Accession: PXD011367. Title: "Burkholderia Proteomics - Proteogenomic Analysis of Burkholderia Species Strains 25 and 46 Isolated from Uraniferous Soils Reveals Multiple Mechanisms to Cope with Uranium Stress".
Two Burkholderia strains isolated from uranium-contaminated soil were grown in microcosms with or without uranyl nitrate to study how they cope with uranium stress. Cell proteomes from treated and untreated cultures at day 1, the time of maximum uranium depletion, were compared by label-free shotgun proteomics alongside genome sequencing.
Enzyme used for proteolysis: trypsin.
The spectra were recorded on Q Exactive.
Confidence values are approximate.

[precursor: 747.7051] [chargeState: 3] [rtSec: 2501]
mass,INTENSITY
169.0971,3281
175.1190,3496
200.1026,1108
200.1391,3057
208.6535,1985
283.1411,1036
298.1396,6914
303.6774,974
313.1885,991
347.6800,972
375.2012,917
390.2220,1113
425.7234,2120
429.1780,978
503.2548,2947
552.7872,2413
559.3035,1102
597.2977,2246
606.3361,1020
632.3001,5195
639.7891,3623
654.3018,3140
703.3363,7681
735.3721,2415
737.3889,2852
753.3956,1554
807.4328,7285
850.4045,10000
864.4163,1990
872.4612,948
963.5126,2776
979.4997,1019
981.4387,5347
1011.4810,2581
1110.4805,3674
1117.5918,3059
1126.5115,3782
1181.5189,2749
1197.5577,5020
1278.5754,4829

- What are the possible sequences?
  GVPNAKDAPIPAEMFAEQAER
ID confidence: 0.99

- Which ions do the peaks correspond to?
  y1 +R: 175.12
y3 +AE: 375.20
y4 +Q: 503.25
y5 +E: 632.30
y6 +A: 703.34
y7 +F: 850.40
y8 +M: 981.44
y9 +E: 1110.48
y10 +A: 1181.52
y11 +P: 1278.58
y11^2: 639.79
b8: 753.40
b9^2 +P: 425.72
b10 +I: 963.51
b8-H2O: 735.37
AP internal: 169.10
QA internal: 200.10
AK internal: 200.14
PNA internal: 283.14
PAE internal: 298.14
PAEM internal: 429.18
PNAKDA internal: 597.30

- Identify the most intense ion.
  Ion: y7. m/z: 850.4045. Corresponds to the last 7 residues (FAEQAER), charge 1+.

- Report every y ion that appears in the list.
  y1, y3, y4, y5, y6, y7, y8, y9, y10 and y11.